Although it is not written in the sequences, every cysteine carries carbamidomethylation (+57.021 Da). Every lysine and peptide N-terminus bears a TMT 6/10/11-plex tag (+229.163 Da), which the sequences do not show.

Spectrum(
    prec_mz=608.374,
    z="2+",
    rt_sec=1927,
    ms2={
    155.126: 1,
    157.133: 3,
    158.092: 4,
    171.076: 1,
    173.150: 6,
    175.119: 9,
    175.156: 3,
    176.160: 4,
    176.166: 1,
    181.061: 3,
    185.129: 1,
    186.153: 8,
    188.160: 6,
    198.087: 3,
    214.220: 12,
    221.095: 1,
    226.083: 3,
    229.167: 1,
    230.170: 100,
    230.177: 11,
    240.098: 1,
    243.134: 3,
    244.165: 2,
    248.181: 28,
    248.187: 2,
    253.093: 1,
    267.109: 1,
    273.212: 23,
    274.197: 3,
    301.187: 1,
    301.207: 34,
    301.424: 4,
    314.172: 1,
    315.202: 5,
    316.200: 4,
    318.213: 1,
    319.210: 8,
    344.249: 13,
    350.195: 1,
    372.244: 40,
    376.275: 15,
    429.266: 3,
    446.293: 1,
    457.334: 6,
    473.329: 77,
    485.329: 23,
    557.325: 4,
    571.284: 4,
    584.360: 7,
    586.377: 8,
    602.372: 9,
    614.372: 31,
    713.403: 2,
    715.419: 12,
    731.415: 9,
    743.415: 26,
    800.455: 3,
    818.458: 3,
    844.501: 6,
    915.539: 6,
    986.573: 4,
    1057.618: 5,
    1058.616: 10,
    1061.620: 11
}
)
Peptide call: AALEEPK, secure, 99%
Modifications: only the fixed ones | Matched intensity: 70% | Backbone bonds with an ion: 6 of 6 | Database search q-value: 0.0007 | Source protein: Ataxin 2 (Atxn2, F6U2C2) | Protein positions: 905-911 | Species: Mus musculus | Neutral mass: 1214.733 Da
Annotation:
230.17 cleaved tag
473.33 y2
372.24 b2
301.21 b1
614.37 b4
743.42 b5
273.21 a1
485.33 b3
376.28 y1
344.25 a2
715.42 a5
602.37 y3
731.42 y4
586.38 a4
584.36 y3-H2O
457.33 a3
915.54 y6
844.50 y5
157.13 int AL-CO
243.13 int LE
713.40 y4-H2O
314.17 int ALE
185.13 int AL

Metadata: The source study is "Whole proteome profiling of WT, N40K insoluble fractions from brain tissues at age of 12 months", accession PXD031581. Source species: Mus musculus. The sample: run type: fraction series; material: hippocampus; time: 12 months of age; extract: RIPA-insoluble fraction (8 M urea, 2% SDS); tmt mix: wild type and N40K transgenic; fraction: 34. The digestion used trypsin. MS instrument: Q Exactive HF | fragmentation: HCD.